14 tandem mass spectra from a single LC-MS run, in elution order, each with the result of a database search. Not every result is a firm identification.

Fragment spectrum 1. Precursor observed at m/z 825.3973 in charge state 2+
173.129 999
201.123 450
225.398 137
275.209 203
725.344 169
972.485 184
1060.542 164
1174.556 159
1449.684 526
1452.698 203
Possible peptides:
  TVTSSDSPQEVEDKK, high, 90%
Mods: none; Precursor mass error: +0.5 ppm; Bonds covered: 4 of 14; Neutral mass: 1648.780 Da; Order not fixed by the main ion series: T1-V2, T3-S5, D6-S7, P8-D13
Identified fragments:
y2: 275.209
y8: 972.485
y10: 1174.556
y13: 1449.684
y13++: 725.344
b2: 201.123
a2: 173.129

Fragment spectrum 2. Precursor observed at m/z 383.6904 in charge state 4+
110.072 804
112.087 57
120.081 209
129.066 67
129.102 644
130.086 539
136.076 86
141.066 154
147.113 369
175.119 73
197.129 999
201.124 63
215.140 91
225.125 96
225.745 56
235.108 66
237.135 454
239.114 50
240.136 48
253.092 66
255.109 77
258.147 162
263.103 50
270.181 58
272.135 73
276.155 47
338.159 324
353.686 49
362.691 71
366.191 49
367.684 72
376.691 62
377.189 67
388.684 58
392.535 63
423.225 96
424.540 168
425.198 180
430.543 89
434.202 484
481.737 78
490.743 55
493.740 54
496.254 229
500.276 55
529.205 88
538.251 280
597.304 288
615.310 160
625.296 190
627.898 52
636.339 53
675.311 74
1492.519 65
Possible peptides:
  ELDRELTHDFEK, very high, 99%
Mods: none; Precursor mass error: +0.7 ppm; Bonds covered: 7 of 11; Neutral mass: 1530.732 Da; Order not fixed by the main ion series: E1-L2, D3-L6
Identified fragments:
y1: 147.113
y2: 276.155
y3: 423.225
y4: 538.251
y5: 675.311
y5++: 338.159
y6++: 388.684
y10+++: 430.543
y1-H2O: 129.102
y1-NH3: 130.086
y2-H2O: 258.147
b2-H2O: 225.125
b4-H2O: 496.254
b5-H2O: 625.296
a2: 215.140
internal DF-CO: 235.108
internal TH: 239.114
internal HD: 253.092
internal DF: 263.103
internal DR: 272.135
internal HDFE: 529.205
immonium H: 110.072
immonium R-NH3: 112.087
immonium F: 120.081

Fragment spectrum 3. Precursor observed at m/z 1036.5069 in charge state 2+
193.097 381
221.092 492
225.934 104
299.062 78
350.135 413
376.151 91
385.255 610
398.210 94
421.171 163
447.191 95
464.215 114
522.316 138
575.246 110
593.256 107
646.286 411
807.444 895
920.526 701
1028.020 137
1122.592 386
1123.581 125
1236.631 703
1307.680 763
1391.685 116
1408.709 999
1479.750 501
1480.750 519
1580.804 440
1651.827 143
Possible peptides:
  GYEAATATANSDLPSTHPIR, very high, 99%
Mods: none; Precursor mass error: +1.1 ppm; Bonds covered: 13 of 19; Neutral mass: 2070.999 Da; Order not fixed by the main ion series: G1-Y2, S11-D12, P14-T16, P18-R20
Identified fragments:
y3: 385.255
y4: 522.316
y7: 807.444
y8: 920.526
y10: 1122.592
y11: 1236.631
y12: 1307.680
y13: 1408.709
y14: 1479.750
y15: 1580.804
y16: 1651.827
b2: 221.092
b3: 350.135
b4: 421.171
b6: 593.256
y13-NH3: 1391.685
b6-H2O: 575.246
b7-H2O: 646.286
a2: 193.097
y14 iso1: 1480.750

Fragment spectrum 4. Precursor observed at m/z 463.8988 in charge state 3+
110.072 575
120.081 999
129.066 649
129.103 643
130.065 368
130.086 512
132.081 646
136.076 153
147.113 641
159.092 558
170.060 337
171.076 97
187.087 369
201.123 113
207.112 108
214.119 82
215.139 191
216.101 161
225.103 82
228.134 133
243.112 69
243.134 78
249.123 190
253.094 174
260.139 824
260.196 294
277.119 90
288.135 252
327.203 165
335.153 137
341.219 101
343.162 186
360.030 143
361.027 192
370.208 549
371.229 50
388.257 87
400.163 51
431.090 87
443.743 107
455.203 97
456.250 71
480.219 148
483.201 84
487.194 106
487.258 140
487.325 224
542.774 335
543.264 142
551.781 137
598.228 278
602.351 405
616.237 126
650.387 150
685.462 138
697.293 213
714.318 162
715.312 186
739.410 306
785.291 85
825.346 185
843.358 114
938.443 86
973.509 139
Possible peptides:
  TWESFHDVQLK, very high, 99%
Mods: none; Precursor mass error: +1.5 ppm; Bonds covered: 9 of 10; Neutral mass: 1388.675 Da; Order not fixed by the main ion series: T1-W2
Identified fragments:
y1: 147.113
y2: 260.196
y3: 388.257
y4: 487.325
y5: 602.351
y6: 739.410
y6++: 370.208
y7++: 443.743
y8: 973.509
y8++: 487.258
y9++: 551.781
b2: 288.135
y1-H2O: 129.103
y1-NH3: 130.086
y3-NH3: 371.229
y9-H2O++: 542.774
y9-NH3++: 543.264
a2: 260.139
internal VQ: 228.134
internal HD: 253.094
internal VQL: 341.219
internal DVQ: 343.162
internal FHD: 400.163
internal HDVQ: 480.219
internal SFHD: 487.194
immonium H: 110.072
immonium F: 120.081
immonium W: 159.092

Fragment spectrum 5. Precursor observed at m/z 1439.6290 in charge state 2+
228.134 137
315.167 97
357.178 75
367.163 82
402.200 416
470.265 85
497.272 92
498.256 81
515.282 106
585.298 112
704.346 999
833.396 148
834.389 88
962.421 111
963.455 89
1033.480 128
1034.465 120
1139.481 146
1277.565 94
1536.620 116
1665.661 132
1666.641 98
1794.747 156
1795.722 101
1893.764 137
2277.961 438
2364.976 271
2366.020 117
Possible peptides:
  SSLNISPDATVEEEEDEAEEPETETK, low, 60%
Neutral mass: 2877.243 Da
Identified fragments:
y6: 704.346
y7: 833.396
y8: 962.421
y9: 1033.480
b4: 402.200
b5: 515.282
b5-H2O: 497.272
b5-NH3: 498.256
b6-NH3: 585.298
internal LN: 228.134
internal SLN: 315.167

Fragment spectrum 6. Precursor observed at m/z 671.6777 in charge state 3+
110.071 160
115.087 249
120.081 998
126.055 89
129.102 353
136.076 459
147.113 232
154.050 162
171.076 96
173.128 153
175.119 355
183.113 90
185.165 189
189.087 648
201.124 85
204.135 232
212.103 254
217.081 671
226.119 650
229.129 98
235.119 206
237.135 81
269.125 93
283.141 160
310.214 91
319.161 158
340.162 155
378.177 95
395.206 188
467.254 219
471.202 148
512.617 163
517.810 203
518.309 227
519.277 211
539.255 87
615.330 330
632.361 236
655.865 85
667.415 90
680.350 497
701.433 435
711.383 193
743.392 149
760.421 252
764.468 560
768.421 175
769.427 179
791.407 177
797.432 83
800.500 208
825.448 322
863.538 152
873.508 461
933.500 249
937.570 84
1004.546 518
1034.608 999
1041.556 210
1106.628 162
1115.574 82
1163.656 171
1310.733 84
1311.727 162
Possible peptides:
  SEFGGPQFEPHVTVVGAVR, very high, 99%
Mods: none; Precursor mass error: -0.2 ppm; Bonds covered: 9 of 18; Neutral mass: 2012.011 Da; Order not fixed by the main ion series: S1-E2, P6-Q7, P10-H11, T13-V18
Identified fragments:
y1: 175.119
y7: 701.433
y8: 800.500
y10: 1034.608
y10++: 517.810
y11: 1163.656
y12: 1310.733
y12++: 655.865
y14++: 768.421
y16++: 825.448
b2: 217.081
y13-NH3++: 711.383
a2: 189.087
internal GGP: 212.103
internal GPQ: 283.141
internal GGPQ: 340.162
immonium H: 110.071
immonium F: 120.081
y10++ iso1: 518.309

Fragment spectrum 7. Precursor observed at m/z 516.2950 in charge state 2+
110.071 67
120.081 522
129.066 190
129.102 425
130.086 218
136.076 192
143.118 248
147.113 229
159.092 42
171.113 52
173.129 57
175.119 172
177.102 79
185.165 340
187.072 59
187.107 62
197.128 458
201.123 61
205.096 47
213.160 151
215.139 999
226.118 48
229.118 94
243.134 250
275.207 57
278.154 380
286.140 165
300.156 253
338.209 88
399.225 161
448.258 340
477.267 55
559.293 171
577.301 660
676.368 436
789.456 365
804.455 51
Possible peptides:
  EILVEGLMK, very high, 99%
Mods: none; Precursor mass error: +2.1 ppm; Bonds covered: 6 of 8; Neutral mass: 1030.575 Da; Order not fixed by the main ion series: E1-I2, G6-L7
Identified fragments:
y1: 147.113
y2: 278.154
y4: 448.258
y5: 577.301
y6: 676.368
y7: 789.456
b2: 243.134
y1-H2O: 129.102
y1-NH3: 130.086
y5-H2O: 559.293
b3-H2O: 338.209
a2: 215.139
internal GL-CO: 143.118
internal GL: 171.113
internal LV-CO: 185.165
internal EG: 187.072
internal VE-CO: 201.123
internal LV: 213.160
internal VE: 229.118
internal VEG: 286.140
internal EGL: 300.156
internal LVEG: 399.225

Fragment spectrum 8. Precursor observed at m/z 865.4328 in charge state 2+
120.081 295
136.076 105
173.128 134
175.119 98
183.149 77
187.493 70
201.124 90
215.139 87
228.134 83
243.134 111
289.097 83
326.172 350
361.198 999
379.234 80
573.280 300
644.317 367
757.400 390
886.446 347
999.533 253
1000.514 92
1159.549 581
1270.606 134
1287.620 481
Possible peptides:
  ELTVQC[Carbamidomethyl]LEIAPDWR, very high, 99%
Mods: carbamidomethylation on C6; Precursor mass error: +0.3 ppm; Bonds covered: 10 of 13; Neutral mass: 1728.851 Da; Order not fixed by the main ion series: E1-L2, T3-V4, P11-D12
Identified fragments:
y1: 175.119
y2: 361.198
y4: 573.280
y5: 644.317
y6: 757.400
y7: 886.446
y8: 999.533
y9: 1159.549
y10: 1287.620
b2: 243.134
y10-NH3: 1270.606
b3-H2O: 326.172
a2: 215.139
internal TV-CO: 173.128
internal TV: 201.124
internal VQ: 228.134
internal QC[Carbamidomethyl]: 289.097

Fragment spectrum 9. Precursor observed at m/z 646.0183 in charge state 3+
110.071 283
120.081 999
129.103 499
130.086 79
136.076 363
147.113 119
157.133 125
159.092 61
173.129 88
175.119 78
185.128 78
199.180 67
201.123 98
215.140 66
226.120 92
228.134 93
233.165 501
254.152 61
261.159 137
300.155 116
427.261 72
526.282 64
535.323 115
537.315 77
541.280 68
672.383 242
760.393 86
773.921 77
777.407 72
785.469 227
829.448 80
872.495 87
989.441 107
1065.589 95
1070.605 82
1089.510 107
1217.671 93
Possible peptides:
  LFESNKFDAVIHFAGLK, very high, 99%
Mods: none; Precursor mass error: +3.9 ppm; Bonds covered: 8 of 16; Neutral mass: 1935.033 Da; Order not fixed by the main ion series: L1-F2, S4-K6, D8-V10, F13-L16
Identified fragments:
y1: 147.113
y5: 535.323
y6: 672.383
y7: 785.469
y10: 1070.605
y11: 1217.671
y14++: 773.921
b2: 261.159
y1-H2O: 129.103
y1-NH3: 130.086
y15-H2O++: 829.448
a2: 233.165
immonium H: 110.071
immonium F: 120.081

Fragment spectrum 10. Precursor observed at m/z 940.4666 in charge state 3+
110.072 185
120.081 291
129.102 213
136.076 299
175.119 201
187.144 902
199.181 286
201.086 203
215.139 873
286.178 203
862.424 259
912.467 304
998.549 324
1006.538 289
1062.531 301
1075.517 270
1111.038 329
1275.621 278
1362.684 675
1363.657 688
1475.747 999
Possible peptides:
  TLAENAGLNAM[Oxidation]EIISSLYAEHASGNVK, high, 90%
Mods: oxidation on M11; Precursor mass error: -1.0 ppm; Bonds covered: 7 of 26; Neutral mass: 2818.378 Da; Order not fixed by the main ion series: T1-L2, E4-I13, S16-L17, A19-K27
Identified fragments:
y9: 912.467
y10: 1075.517
y12: 1275.621
y13: 1362.684
y14: 1475.747
b2: 215.139
b3: 286.178
y1-H2O: 129.102
a2: 187.144
internal AE: 201.086
immonium H: 110.072
immonium Y: 136.076

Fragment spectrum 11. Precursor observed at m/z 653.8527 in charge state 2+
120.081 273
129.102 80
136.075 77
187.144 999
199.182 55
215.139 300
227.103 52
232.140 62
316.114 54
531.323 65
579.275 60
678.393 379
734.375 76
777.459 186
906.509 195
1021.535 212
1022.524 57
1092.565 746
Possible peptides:
  TLADEVFSIVGR, very high, 99%
Mods: none; Precursor mass error: -1.5 ppm; Bonds covered: 7 of 11; Neutral mass: 1305.691 Da; Order not fixed by the main ion series: T1-L2, S8-V10, G11-R12
Identified fragments:
y2: 232.140
y5: 531.323
y6: 678.393
y7: 777.459
y8: 906.509
y9: 1021.535
y10: 1092.565
b2: 215.139
a2: 187.144
internal ADE: 316.114
immonium F: 120.081

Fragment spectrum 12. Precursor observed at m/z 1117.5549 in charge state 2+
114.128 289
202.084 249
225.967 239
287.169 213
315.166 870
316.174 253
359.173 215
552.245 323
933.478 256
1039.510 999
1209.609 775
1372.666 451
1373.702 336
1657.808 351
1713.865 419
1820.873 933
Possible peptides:
  NSLVYGDLYGISEEASTIFR, high, 90%
Mods: none; Precursor mass error: +2.2 ppm; Bonds covered: 7 of 19; Neutral mass: 2233.095 Da; Order not fixed by the main ion series: N1-S2, G6-L8, G10-I11, S12-R20
Identified fragments:
y9: 1039.510
y11: 1209.609
y12: 1372.666
y15: 1657.808
y16: 1820.873
b2: 202.084
b3: 315.166
a3: 287.169

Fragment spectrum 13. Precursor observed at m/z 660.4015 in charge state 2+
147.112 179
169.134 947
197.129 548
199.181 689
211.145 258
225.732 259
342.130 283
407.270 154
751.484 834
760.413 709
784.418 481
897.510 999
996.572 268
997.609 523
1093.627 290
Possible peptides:
  LLPVLYDVFLK, very high, 99%
Mods: none; Precursor mass error: -1.2 ppm; Bonds covered: 6 of 10; Neutral mass: 1318.788 Da; Order not fixed by the main ion series: Y6-V8, F9-L10
Identified fragments:
y1: 147.112
y3: 407.270
y6: 784.418
y7: 897.510
y8: 996.572
y9: 1093.627
a2: 199.181
internal PV-CO: 169.134
internal PV: 197.129
internal LP: 211.145

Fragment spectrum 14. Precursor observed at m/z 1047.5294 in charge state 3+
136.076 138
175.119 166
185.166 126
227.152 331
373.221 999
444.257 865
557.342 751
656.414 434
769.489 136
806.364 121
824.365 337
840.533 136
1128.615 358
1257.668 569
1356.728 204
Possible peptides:
  TATFC[Carbamidomethyl]SGVLQQLDYSLVEC[Carbamidomethyl]QALVLAPTR, high, 90%
Mods: carbamidomethylation on C5 and carbamidomethylation on C19; Precursor mass error: -0.6 ppm; Bonds covered: 11 of 27; Neutral mass: 3139.566 Da; Order not fixed by the main ion series: T1-V8, L9-L16, C19-Q20, P26-T27
Identified fragments:
y1: 175.119
y3: 373.221
y4: 444.257
y5: 557.342
y6: 656.414
y7: 769.489
y8: 840.533
y10: 1128.615
y11: 1257.668
y12: 1356.728
b8: 824.365
b8-H2O: 806.364
immonium Y: 136.076

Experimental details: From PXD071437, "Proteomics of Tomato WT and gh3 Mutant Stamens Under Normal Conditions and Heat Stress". The sample under study is from Solanum lycopersicum. Experimental condition: strain: Micro-Tom; material: stamens from 10 mm floral buds. Protein cleavage by trypsin. Note that the instrument was Q Exactive.